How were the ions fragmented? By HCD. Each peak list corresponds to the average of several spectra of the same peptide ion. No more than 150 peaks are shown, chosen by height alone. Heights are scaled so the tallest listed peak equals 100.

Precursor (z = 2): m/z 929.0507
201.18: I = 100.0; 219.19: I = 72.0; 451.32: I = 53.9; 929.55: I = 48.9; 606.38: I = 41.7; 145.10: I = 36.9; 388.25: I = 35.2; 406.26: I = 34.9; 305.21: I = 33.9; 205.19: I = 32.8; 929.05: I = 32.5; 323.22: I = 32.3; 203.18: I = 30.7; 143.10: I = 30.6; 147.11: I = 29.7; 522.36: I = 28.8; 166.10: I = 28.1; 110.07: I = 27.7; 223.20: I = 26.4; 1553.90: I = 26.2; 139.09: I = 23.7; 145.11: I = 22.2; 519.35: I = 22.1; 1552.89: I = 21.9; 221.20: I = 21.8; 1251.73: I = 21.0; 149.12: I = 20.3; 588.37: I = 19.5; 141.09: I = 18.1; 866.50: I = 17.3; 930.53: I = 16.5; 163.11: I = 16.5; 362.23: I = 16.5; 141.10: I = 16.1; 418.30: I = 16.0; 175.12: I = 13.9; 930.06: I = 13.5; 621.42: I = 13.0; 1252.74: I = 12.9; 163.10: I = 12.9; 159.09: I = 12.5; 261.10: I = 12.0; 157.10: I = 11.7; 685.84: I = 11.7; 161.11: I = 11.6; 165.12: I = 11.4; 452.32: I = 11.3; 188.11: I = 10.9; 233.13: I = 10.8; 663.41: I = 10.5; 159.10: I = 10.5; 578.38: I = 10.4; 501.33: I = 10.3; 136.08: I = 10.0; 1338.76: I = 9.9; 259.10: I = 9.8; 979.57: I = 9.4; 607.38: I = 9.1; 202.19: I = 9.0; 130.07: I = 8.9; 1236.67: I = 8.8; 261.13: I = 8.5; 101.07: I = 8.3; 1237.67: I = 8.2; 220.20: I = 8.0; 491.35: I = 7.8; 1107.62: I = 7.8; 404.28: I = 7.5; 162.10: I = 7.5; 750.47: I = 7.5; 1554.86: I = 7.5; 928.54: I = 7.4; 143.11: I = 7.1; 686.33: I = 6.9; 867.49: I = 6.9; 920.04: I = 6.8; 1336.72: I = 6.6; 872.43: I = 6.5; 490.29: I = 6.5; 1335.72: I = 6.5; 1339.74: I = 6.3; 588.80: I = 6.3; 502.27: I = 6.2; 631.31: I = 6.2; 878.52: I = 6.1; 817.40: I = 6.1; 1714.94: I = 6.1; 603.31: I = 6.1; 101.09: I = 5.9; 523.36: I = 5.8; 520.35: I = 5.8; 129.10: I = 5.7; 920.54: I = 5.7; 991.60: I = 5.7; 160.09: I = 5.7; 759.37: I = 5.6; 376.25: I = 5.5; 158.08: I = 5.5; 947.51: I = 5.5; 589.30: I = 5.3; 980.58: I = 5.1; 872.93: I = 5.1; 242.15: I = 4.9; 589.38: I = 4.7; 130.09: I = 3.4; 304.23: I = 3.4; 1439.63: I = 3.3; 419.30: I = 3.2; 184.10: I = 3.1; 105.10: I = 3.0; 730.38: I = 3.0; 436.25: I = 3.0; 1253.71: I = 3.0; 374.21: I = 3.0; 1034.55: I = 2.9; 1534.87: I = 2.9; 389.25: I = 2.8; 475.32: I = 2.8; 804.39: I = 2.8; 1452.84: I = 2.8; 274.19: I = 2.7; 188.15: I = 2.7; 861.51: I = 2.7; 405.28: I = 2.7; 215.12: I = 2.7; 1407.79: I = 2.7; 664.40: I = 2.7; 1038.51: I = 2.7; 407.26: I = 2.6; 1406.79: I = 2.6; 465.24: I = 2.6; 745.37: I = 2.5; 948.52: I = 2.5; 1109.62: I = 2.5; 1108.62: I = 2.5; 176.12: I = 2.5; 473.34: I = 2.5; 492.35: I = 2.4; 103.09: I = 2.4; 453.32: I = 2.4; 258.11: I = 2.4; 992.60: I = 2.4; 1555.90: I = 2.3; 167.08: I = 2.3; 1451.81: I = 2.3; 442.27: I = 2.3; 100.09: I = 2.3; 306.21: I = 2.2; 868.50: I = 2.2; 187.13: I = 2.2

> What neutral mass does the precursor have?
With 1.00728 as the proton mass, (m/z − 1.00728) × 2 = 1856.087 Da.

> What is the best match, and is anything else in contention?
[iTRAQ8plex]-TLSPYLQEVAK[iTRAQ8plex] [0.99]

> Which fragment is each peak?
451.32 (y1) | 522.36 (y2) | 621.42 (y3) | 750.47 (y4) | 878.52 (y5) | 991.60 (y6) | 1251.73 (y8) | 1338.76 (y9) | 1451.81 (y10) | 406.26 (b1) | 519.35 (b2) | 606.38 (b3) | 866.50 (b5) | 979.57 (b6) | 1107.62 (b7) | 1236.67 (b8) | 1335.72 (b9) | 1406.79 (b10) | 861.51 (y5-NH3) | 501.33 (b2-H2O) | 588.37 (b3-H2O) | 491.35 (a2) | 578.38 (a3) | 920.04 (precursor-H2O²⁺) | 929.05 (precursor²⁺) | 374.21 (int(PYL)) | 502.27 (int(PYLQ)) | 631.31 (int(PYLQE)) | 730.38 (int(PYLQEV)) | 101.07 (Imm-Q) | 136.08 (Imm-Y) | 305.21 (cleaved tag) | 306.21 (cleaved tag 13C) | 407.26 (b1 13C) | 452.32 (y1 13C) | 453.32 (y1 13C2) | 492.35 (a2 13C) | 520.35 (b2 13C) | 523.36 (y2 13C) | 589.38 (b3-H2O 13C) | 607.38 (b3 13C) | 867.49 (b5 13C) | 868.50 (b5 13C2) | 920.54 (precursor-H2O²⁺ 13C) | 929.55 (precursor²⁺ 13C) | 930.06 (precursor²⁺ 13C2) | 980.58 (b6 13C) | 992.60 (y6 13C) | 1108.62 (b7 13C) | 1109.62 (b7 13C2) | 1237.67 (b8 13C) | 1252.74 (y8 13C) | 1336.72 (b9 13C) | 1407.79 (b10 13C) | 1452.84 (y10 13C)

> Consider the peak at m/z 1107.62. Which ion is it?
For m/z 1107.62, the assignment is b7: the first 7 residues (TLSPYLQ), charge 1+.

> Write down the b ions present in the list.
b1, b2, b3, b5, b6, b7, b8, b9 and b10.